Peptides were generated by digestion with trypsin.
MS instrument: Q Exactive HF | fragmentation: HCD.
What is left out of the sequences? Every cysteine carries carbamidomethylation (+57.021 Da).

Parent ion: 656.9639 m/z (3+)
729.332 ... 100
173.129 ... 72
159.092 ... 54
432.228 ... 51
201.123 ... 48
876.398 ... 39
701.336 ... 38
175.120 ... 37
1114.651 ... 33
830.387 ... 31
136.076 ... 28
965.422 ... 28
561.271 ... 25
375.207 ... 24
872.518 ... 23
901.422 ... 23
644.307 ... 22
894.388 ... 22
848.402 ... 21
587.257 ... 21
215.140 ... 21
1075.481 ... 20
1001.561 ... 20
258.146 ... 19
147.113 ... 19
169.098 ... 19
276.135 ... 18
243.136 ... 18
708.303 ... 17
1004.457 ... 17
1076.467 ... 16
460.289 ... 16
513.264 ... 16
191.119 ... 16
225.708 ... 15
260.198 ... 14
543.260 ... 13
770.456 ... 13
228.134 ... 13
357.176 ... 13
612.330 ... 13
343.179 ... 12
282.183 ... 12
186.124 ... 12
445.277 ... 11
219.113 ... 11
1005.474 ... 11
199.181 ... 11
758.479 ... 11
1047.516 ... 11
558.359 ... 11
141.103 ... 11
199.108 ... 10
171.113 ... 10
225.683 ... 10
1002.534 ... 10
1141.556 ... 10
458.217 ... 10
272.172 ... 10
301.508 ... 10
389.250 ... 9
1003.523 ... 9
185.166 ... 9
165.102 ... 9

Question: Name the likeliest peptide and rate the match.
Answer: WRDEAAFQAWM[Oxidation]EGPMK
Confidence in the match: secure, 99%

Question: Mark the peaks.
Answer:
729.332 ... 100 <b6>
173.129 ... 72 <?>
159.092 ... 54 <Imm-W>
432.228 ... 51 <y4>
201.123 ... 48 <?>
876.398 ... 39 <b7>
701.336 ... 38 <a6>
175.120 ... 37 <?>
1114.651 ... 33 <?>
830.387 ... 31 <y7-CH4SO>
136.076 ... 28 <?>
965.422 ... 28 <y8>
561.271 ... 25 <y5>
375.207 ... 24 <y3>
872.518 ... 23 <?>
901.422 ... 23 <y8-CH4SO>
644.307 ... 22 <y6-CH4SO>
894.388 ... 22 <y7>
848.402 ... 21 <a7>
587.257 ... 21 <b4>
215.140 ... 21 <?>
1075.481 ... 20 <b9>
1001.561 ... 20 <?>
258.146 ... 19 <?>
147.113 ... 19 <y1>
169.098 ... 19 <?>
276.135 ... 18 <?>
243.136 ... 18 <?>
708.303 ... 17 <y6>
1004.457 ... 17 <b8>
1076.467 ... 16 <y9-NH3>
460.289 ... 16 <?>
513.264 ... 16 <?>
191.119 ... 16 <?>
225.708 ... 15 <?>
260.198 ... 14 <?>
543.260 ... 13 <y5-H2O>
770.456 ... 13 <?>
228.134 ... 13 <?>
357.176 ... 13 <?>
612.330 ... 13 <?>
343.179 ... 12 <?>
282.183 ... 12 <?>
186.124 ... 12 <?>
445.277 ... 11 <?>
219.113 ... 11 <?>
1005.474 ... 11 <?>
199.181 ... 11 <?>
758.479 ... 11 <?>
1047.516 ... 11 <?>
558.359 ... 11 <?>
141.103 ... 11 <?>
199.108 ... 10 <?>
171.113 ... 10 <?>
225.683 ... 10 <?>
1002.534 ... 10 <?>
1141.556 ... 10 <?>
458.217 ... 10 <b3>
272.172 ... 10 <?>
301.508 ... 10 <?>
389.250 ... 9 <?>
1003.523 ... 9 <?>
185.166 ... 9 <?>
165.102 ... 9 <?>
Likely interfering peptide: TVLENVTLGQIK (2+), giving b2 at 201.12, y2 at 260.20, y4 at 445.28, y5 at 558.36, y7 at 758.48, y8 at 872.52, y9 at 1001.56, y10 at 1114.65